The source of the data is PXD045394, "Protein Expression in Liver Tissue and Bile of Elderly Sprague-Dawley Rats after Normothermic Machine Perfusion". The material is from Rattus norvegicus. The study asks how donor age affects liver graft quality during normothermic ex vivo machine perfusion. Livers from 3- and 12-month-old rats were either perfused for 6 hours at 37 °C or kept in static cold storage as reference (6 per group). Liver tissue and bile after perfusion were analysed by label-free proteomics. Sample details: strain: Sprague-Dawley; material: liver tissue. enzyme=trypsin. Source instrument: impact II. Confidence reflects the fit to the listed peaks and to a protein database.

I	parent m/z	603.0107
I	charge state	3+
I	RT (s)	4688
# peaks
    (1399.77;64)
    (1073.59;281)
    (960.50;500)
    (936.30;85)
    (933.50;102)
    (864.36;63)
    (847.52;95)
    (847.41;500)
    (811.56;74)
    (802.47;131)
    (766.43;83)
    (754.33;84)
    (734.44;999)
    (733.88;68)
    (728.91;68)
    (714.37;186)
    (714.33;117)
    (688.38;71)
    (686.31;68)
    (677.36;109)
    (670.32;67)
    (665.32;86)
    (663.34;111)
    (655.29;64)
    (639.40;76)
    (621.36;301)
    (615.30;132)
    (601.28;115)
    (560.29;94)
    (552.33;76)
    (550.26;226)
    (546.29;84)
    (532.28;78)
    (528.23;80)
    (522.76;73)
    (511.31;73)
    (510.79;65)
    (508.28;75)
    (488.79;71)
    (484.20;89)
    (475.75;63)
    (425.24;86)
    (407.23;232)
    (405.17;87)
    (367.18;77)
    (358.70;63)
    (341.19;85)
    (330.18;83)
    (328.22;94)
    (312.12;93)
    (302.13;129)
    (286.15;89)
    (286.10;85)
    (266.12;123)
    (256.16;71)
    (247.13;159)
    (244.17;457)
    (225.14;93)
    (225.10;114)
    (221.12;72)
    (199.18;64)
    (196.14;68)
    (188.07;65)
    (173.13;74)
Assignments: 244.17 [y2]; 407.23 [y3]; 508.28 [y4]; 621.36 [y5]; 714.37 [b6-H2O]; 734.44 [y6]; 847.41 [b7]; 847.52 [y7]; 960.50 [b8]; 1073.59 [b9]
Candidates, best first:
#1 FVVKEEDLILLTYPK: 0.98
Modifications: none; Formula: C87H139N17O24; Monoisotopic mass: 1806.0179 Da; Mass error: -4.2 ppm; Share of listed intensity explained: 43%; Cleavages seen: 7 of 14; Neutral mass: 1806.010 Da